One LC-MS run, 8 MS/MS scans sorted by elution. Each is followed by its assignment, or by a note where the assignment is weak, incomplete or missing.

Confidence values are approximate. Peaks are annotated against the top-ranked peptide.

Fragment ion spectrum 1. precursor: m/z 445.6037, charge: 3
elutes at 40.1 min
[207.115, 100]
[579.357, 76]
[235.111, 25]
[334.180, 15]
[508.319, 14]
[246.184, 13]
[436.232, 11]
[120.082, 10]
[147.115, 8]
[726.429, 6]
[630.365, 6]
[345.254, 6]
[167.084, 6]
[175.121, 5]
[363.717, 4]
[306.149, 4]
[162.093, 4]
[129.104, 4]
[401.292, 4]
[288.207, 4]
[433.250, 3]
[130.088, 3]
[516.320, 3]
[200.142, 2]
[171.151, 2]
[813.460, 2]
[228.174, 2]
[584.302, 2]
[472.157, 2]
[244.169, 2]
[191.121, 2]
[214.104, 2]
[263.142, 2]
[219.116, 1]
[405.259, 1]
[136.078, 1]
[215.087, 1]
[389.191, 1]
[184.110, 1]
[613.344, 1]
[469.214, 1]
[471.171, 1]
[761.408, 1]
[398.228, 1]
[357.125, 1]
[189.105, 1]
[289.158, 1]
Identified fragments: 147.115 = y1, 244.169 = y2, 129.104 = y1-H2O, 130.088 = y1-NH3, 761.408 = b8-NH3, 228.174 = a3
First choice: IAAVNTHASLLPK
Match probability: 60%
Other candidates: none
Precursor neutral mass: 1333.789 Da

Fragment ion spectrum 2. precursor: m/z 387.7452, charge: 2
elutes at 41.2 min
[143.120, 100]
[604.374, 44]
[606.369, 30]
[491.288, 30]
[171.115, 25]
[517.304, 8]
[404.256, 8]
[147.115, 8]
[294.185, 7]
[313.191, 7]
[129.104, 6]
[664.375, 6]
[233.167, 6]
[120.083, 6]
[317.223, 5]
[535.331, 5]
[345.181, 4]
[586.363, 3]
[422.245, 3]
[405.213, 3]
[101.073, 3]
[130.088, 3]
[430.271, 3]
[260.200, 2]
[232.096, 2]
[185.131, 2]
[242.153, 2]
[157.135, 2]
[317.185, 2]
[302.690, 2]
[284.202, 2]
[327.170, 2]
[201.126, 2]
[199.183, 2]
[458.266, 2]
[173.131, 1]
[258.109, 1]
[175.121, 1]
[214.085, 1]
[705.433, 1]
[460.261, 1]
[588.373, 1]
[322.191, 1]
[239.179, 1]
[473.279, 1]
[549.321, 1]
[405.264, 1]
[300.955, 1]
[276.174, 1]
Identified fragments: 147.115 = y1, 260.200 = y2, 317.223 = y3, 404.256 = y4, 491.288 = y5, 604.374 = y6, 302.690 = y6^2, 171.115 = b2, 284.202 = b3, 458.266 = b5, 129.104 = y1-H2O, 130.088 = y1-NH3, 473.279 = y5-H2O, 586.363 = y6-H2O, 143.120 = a2, 430.271 = a5, 173.131 = int(LS-CO), 201.126 = int(LS), 214.085 = int(SSG-H2O), 232.096 = int(SSG), 345.181 = int(LSSG)
First choice: GLLSSGLK
Match probability: 99%
Other candidates: none
Precursor error: +14.4 ppm; Explained intensity: 70%; Precursor neutral mass: 773.476 Da; Order not fixed by the main ion series: G1-L2

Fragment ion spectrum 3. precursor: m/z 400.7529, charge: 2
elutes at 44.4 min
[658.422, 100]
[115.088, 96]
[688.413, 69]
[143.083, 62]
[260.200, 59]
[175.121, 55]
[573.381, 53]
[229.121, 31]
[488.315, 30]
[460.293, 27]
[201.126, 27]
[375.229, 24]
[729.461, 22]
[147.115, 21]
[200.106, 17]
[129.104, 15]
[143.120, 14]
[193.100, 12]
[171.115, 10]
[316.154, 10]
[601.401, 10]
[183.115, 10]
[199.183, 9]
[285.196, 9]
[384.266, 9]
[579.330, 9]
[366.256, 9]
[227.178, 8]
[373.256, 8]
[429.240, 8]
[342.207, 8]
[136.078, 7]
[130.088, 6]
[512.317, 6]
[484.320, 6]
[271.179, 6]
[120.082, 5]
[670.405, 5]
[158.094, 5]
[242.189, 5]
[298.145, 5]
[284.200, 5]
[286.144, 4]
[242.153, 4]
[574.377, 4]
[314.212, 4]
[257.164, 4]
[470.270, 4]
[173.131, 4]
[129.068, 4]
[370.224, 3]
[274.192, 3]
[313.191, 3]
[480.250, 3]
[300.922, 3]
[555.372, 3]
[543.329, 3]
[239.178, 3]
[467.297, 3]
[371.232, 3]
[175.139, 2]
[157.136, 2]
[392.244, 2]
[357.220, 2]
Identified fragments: 147.115 = y1, 260.200 = y2, 375.229 = y3, 488.315 = y4, 601.401 = y5, 658.422 = y6, 729.461 = y7, 143.083 = b2, 200.106 = b3, 313.191 = b4, 129.104 = y1-H2O, 130.088 = y1-NH3, 242.189 = y2-H2O, 357.220 = y3-H2O, 115.088 = a2, 285.196 = a4, 129.068 = int(AG), 143.120 = int(GL-CO), 171.115 = int(GL), 199.183 = int(LI-CO), 201.126 = int(ID-CO), 227.178 = int(LI), 229.121 = int(ID), 242.153 = int(AGL), 284.200 = int(GLI), 342.207 = int(LID)
First choice: AAGLIDLK
Match probability: 99%
Other candidates: none
Precursor error: +13.6 ppm; Explained intensity: 61%; Precursor neutral mass: 799.491 Da; Order not fixed by the main ion series: none

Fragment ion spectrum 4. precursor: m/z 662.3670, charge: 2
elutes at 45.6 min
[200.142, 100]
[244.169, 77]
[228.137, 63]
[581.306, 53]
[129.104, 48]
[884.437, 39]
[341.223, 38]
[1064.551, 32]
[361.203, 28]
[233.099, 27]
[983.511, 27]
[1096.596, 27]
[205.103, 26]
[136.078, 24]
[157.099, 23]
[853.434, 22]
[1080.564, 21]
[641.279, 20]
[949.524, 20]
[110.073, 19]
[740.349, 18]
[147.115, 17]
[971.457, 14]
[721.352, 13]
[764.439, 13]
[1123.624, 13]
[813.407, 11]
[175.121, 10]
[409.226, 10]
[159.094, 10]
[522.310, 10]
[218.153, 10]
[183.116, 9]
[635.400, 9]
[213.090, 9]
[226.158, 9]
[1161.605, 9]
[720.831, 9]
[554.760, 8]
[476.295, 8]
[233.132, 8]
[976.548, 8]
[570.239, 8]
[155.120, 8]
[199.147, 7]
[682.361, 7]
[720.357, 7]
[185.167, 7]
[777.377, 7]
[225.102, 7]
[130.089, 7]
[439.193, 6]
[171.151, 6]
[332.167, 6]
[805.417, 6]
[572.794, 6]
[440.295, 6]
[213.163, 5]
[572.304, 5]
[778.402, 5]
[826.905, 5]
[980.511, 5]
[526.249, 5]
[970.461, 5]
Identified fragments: 147.115 = y1, 244.169 = y2, 682.361 = y6, 813.407 = y7, 884.437 = y8, 983.511 = y9, 1096.596 = y10, 228.137 = b2, 341.223 = b3, 440.295 = b4, 1080.564 = b10, 129.104 = y1-H2O, 130.089 = y1-NH3, 226.158 = y2-H2O, 200.142 = a2, 185.167 = int(LV-CO), 213.090 = int(DP), 213.163 = int(LV), 225.102 = int(SH), 110.073 = imm H
First choice: NILVAMSHVDPK
Match probability: 99%
Other candidates: none
Precursor error: +13.4 ppm; Explained intensity: 49%; Precursor neutral mass: 1322.719 Da; Order not fixed by the main ion series: N1-I2, S7-D10
Likely interfering peptide: YPDGQELLYAR/2 at m/z 662.84, with 175.121 = y1, 409.226 = y3, 522.310 = y4, 635.400 = y5, 764.439 = y6, 949.524 = y8, 1064.551 = y9, 1161.605 = y10

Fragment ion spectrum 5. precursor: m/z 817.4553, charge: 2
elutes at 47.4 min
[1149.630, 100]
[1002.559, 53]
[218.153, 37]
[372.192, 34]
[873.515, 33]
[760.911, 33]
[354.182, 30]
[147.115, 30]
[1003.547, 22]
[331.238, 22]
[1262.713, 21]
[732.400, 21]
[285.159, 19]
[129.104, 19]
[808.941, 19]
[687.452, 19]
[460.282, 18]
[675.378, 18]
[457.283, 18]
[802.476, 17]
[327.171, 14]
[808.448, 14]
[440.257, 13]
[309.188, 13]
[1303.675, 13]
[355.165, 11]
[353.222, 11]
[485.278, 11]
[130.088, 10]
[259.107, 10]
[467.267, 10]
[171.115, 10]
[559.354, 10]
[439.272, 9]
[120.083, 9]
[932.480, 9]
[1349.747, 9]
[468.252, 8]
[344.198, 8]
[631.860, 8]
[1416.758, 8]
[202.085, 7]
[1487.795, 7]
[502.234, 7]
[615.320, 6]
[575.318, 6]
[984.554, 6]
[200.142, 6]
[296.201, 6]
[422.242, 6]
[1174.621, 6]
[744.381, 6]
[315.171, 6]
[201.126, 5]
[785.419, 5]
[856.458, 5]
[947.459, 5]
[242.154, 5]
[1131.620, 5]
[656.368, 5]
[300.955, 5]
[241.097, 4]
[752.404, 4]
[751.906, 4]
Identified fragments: 147.115 = y1, 218.153 = y2, 331.238 = y3, 460.282 = y4, 559.354 = y5, 687.452 = y6, 802.476 = y7, 873.515 = y8, 1002.559 = y9, 1149.630 = y10, 575.318 = y10^2, 1262.713 = y11, 631.860 = y11^2, 1349.747 = y12, 675.378 = y12^2, 732.400 = y13^2, 760.911 = y14^2, 171.115 = b2, 285.159 = b3, 372.192 = b4, 485.278 = b5, 947.459 = b9, 1174.621 = b11, 1303.675 = b12, 1416.758 = b13, 1487.795 = b14, 129.104 = y1-H2O, 130.088 = y1-NH3, 200.142 = y2-H2O, 201.126 = y2-NH3, 984.554 = y9-H2O, 1131.620 = y10-H2O, 751.906 = y14-H2O^2, 752.404 = y14-NH3^2, 354.182 = b4-H2O, 355.165 = b4-NH3, 467.267 = b5-H2O, 468.252 = b5-NH3, 615.320 = b6-NH3, 344.198 = a4, 457.283 = a5, 808.448 = prec-H2O^2, 808.941 = prec-NH3^2, 202.085 = int(NS), 241.097 = int(GNS-H2O), 259.107 = int(GNS), 315.171 = int(NSL), 120.083 = imm F
First choice: IGNSLFEADKVELAK
Match probability: 99%
Other candidates: none
Precursor error: +14.5 ppm; Explained intensity: 85%; Precursor neutral mass: 1632.896 Da; Order not fixed by the main ion series: none

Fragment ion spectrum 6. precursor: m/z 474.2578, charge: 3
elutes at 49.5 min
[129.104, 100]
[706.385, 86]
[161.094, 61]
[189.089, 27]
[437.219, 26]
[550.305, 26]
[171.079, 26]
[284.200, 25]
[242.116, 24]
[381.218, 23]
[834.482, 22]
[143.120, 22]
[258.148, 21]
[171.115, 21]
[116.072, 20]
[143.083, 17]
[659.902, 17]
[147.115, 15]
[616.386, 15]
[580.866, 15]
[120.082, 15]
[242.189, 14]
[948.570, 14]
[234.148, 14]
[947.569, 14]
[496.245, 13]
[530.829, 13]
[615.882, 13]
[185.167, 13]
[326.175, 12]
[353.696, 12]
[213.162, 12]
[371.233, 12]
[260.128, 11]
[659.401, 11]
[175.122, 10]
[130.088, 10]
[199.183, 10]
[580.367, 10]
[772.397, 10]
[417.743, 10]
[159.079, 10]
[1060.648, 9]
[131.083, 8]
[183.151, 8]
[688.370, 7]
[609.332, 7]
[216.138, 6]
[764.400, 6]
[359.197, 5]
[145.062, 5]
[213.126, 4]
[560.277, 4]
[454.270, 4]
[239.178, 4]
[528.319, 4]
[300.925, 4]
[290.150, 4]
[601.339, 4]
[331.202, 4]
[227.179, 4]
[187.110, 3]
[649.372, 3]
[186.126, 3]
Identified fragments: 175.122 = y1, 290.150 = y2, 437.219 = y3, 550.305 = y4, 649.372 = y5, 764.400 = y6, 186.126 = b2, 528.319 = b6, 772.397 = b8, 120.082 = imm F
First choice: GKTAGLEDVIFDR
Match probability: 90%
Other candidates: none
Precursor error: +11.1 ppm; Explained intensity: 11%; Precursor neutral mass: 1419.752 Da; Order not fixed by the main ion series: G1-K2, T3-L6
Likely interfering peptide: TSAVLLKPIDFSK/3 at m/z 473.62, with 147.115 = y1, 189.089 = b2, 234.148 = y2, 260.128 = b3, 359.197 = b4, 381.218 = y3, 496.245 = y4, 609.332 = y5, 706.385 = y6, 834.482 = y7, 947.569 = y8, 1060.648 = y9

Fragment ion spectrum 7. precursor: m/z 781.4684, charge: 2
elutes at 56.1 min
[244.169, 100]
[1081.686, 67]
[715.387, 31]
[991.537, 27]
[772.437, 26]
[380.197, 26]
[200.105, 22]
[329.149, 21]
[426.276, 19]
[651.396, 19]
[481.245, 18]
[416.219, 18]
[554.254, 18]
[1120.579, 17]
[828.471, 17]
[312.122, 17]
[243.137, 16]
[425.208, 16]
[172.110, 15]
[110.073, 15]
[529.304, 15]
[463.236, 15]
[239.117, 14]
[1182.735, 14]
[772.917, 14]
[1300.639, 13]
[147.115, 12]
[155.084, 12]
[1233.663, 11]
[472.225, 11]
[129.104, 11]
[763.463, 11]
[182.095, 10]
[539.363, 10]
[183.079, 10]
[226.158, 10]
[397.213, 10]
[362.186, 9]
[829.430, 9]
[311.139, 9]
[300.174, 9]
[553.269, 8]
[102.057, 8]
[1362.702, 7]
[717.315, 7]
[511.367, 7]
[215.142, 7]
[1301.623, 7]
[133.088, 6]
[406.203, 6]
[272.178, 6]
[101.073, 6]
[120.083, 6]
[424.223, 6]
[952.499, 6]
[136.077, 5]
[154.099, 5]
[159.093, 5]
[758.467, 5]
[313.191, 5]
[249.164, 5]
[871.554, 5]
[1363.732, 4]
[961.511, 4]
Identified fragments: 758.467 = y7, 871.554 = y8, 1081.686 = y10, 1182.735 = y11, 243.137 = b2, 380.197 = b3, 481.245 = b4, 651.396 = y12-H2O^2, 362.186 = b3-H2O, 463.236 = b4-H2O, 102.057 = a1, 215.142 = a2, 313.191 = int(LAQ), 426.276 = int(LAQL), 101.073 = imm Q, 110.073 = imm H
First choice: ELHTPILALAQLSR
Match probability: 90%
Other candidates: none
Precursor error: +15.0 ppm; Explained intensity: 28%; Precursor neutral mass: 1560.922 Da; Order not fixed by the main ion series: E1-L2, P5-I6, A8-R14
Likely interfering peptide: QAELEYIWIGDPK/2 at m/z 781.41, with 147.115 = y1, 200.105 = b2, 244.169 = y2, 329.149 = b3, 416.219 = y4, 529.304 = y5, 715.387 = y6, 828.471 = y7, 991.537 = y8, 1120.579 = y9, 1233.663 = y10, 1362.702 = y11

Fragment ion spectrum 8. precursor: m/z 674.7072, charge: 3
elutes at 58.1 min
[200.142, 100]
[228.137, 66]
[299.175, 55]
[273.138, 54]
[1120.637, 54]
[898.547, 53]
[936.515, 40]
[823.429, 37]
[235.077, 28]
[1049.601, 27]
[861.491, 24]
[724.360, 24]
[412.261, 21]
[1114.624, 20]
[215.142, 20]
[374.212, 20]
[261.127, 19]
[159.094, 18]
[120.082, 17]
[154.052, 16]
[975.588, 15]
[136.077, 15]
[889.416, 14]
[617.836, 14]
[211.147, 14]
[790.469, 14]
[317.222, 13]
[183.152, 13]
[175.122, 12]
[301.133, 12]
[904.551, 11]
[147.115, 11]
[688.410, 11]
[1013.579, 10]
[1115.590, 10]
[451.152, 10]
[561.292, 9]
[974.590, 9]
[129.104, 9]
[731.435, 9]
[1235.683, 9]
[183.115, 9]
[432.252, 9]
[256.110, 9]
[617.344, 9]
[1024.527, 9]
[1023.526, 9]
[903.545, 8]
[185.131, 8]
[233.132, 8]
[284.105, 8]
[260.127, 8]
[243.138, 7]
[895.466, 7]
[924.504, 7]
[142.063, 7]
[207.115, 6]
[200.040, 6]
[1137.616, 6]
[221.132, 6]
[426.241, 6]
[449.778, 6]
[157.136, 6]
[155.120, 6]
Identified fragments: 147.115 = y1, 317.222 = y3, 1235.683 = y11, 731.435 = y13^2, 861.491 = y15^2, 301.133 = b2, 129.104 = y1-H2O, 284.105 = b2-NH3, 273.138 = a2, 136.077 = imm Y, 159.094 = imm W
First choice: NWPYLINPNHLTIEGLK
Match probability: 90%
Other candidates: none
Precursor error: +13.0 ppm; Explained intensity: 16%; Precursor neutral mass: 2021.100 Da; Order not fixed by the main ion series: N1-W2, P3-Y4, N7-E14, G15-L16

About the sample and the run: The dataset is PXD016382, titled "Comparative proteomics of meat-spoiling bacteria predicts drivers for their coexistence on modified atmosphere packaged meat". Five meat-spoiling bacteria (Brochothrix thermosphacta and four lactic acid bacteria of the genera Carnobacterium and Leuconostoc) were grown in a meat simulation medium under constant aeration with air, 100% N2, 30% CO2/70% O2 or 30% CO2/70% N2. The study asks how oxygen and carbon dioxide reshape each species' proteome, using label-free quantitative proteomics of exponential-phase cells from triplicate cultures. The sample: material: bacterial cells; medium: meat simulation medium; time: exponential growth phase. Proteins were digested with trypsin. Mass spectrometer: Q Exactive HF-X. Fragmentation method: HCD.